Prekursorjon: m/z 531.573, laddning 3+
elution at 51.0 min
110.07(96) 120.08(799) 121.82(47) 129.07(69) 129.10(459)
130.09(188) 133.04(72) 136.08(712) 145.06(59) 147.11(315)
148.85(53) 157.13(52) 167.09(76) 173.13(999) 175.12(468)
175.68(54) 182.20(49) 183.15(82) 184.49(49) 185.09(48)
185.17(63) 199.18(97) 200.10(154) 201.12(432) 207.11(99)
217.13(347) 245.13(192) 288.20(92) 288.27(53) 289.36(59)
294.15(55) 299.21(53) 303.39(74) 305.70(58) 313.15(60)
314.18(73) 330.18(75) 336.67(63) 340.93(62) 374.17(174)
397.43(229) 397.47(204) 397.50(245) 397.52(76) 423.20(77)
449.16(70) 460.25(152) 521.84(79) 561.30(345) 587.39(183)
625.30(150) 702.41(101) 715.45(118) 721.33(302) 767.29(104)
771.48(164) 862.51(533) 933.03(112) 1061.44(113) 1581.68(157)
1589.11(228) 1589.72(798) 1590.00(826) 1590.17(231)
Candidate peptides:
1. SLYAPFEC(cam)TTTM(ox)R, 0.90
Backbone bonds with an ion: 5 of 12
Assignments:
110.07(96)[unknown] 120.08(799)[imm. F] 121.82(47)[unknown] 129.07(69)[unknown] 129.10(459)[unknown]
130.09(188)[unknown] 133.04(72)[imm. C(cam)] 136.08(712)[imm. Y] 145.06(59)[unknown] 147.11(315)[unknown]
148.85(53)[unknown] 157.13(52)[unknown] 167.09(76)[unknown] 173.13(999)[a2] 175.12(468)[y1]
175.68(54)[unknown] 182.20(49)[unknown] 183.15(82)[unknown] 184.49(49)[unknown] 185.09(48)[unknown]
185.17(63)[unknown] 199.18(97)[unknown] 200.10(154)[unknown] 201.12(432)[b2] 207.11(99)[unknown]
217.13(347)[unknown] 245.13(192)[unknown] 288.20(92)[unknown] 288.27(53)[unknown] 289.36(59)[unknown]
294.15(55)[unknown] 299.21(53)[unknown] 303.39(74)[unknown] 305.70(58)[unknown] 313.15(60)[y5 2+]
314.18(73)[unknown] 330.18(75)[unknown] 336.67(63)[unknown] 340.93(62)[unknown] 374.17(174)[internal PFE]
397.43(229)[unknown] 397.47(204)[unknown] 397.50(245)[unknown] 397.52(76)[unknown] 423.20(77)[y3]
449.16(70)[unknown] 460.25(152)[y4-CH4SO] 521.84(79)[unknown] 561.30(345)[y5-CH4SO] 587.39(183)[unknown]
625.30(150)[y5] 702.41(101)[unknown] 715.45(118)[unknown] 721.33(302)[y6-CH4SO] 767.29(104)[unknown]
771.48(164)[unknown] 862.51(533)[unknown] 933.03(112)[unknown] 1061.44(113)[y8] 1581.68(157)[unknown]
1589.11(228)[unknown] 1589.72(798)[unknown] 1590.00(826)[unknown] 1590.17(231)[unknown]

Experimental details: The sample originates from Schistosoma mansoni. The sample: material: esophageal fragment of adult worm; time: adult, 45 days after mouse infection. Proteolysis was carried out with trypsin. Note that the instrument was Q Exactive HF.